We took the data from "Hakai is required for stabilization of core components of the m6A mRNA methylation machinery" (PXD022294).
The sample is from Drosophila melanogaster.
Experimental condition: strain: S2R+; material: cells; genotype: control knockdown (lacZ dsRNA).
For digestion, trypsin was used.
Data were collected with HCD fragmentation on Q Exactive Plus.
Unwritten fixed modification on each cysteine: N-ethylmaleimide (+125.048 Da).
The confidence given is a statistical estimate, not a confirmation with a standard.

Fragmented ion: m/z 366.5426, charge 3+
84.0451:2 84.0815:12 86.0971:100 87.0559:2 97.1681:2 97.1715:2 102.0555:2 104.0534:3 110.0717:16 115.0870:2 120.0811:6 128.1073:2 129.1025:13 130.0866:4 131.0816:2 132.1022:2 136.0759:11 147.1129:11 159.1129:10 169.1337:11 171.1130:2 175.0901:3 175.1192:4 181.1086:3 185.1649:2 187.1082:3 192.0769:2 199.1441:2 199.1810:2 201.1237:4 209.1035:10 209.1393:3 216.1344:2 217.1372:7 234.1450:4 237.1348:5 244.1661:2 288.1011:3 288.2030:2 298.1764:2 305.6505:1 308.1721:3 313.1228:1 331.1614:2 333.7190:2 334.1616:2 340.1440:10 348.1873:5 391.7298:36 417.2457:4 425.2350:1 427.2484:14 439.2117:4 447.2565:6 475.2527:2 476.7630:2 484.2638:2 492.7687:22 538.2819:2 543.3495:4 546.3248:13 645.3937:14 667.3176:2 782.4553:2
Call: IMAHVVVNSK (99%)
Molecular formula: C48H84N14O13S
Calculated monoisotopic mass: 1096.6063 Da
Bonds covered: 9 of 9
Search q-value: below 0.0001
From protein: SD13619p (blanks, Q8MRY4)
Organism: Drosophila melanogaster
Neutral mass: 1096.606 Da
Identified fragments:
84.0451 2 ?
84.0815 12 K-NH3 immonium
86.0971 100 L/I immonium
87.0559 2 N immonium
97.1681 2 ?
97.1715 2 ?
102.0555 2 ?
104.0534 3 M immonium
110.0717 16 H immonium
115.0870 2 ?
120.0811 6 ?
128.1073 2 ?
129.1025 13 y1-H2O+
130.0866 4 y1-NH3+
131.0816 2 ?
132.1022 2 ?
136.0759 11 ?
147.1129 11 y1+
159.1129 10 ?
169.1337 11 ?
171.1130 2 ?
175.0901 3 ?
175.1192 4 ?
181.1086 3 int(AH-CO)
185.1649 2 ?
187.1082 3 ?
192.0769 2 ?
199.1441 2 int(VV)
199.1810 2 ?
201.1237 4 ?
209.1035 10 int(AH)
209.1393 3 int(HV-CO)
216.1344 2 y2-H2O+
217.1372 7 a2+
234.1450 4 y2+
237.1348 5 int(HV)
244.1661 2 ?
288.1011 3 ?
288.2030 2 ?
298.1764 2 ?
305.6505 1 ?
308.1721 3 int(AHV)
313.1228 1 ?
331.1614 2 y3-NH3+
333.7190 2 ?
334.1616 2 ?
340.1440 10 int(MAH)
348.1873 5 y3+
391.7298 36 y7++
417.2457 4 ?
425.2350 1 ?
427.2484 14 y8++
439.2117 4 int(MAHV)
447.2565 6 y4+
475.2527 2 ?
476.7630 2 ?
484.2638 2 ?
492.7687 22 y9++
538.2819 2 ?
543.3495 4 ?
546.3248 13 y5+
645.3937 14 y6+
667.3176 2 ?
782.4553 2 y7+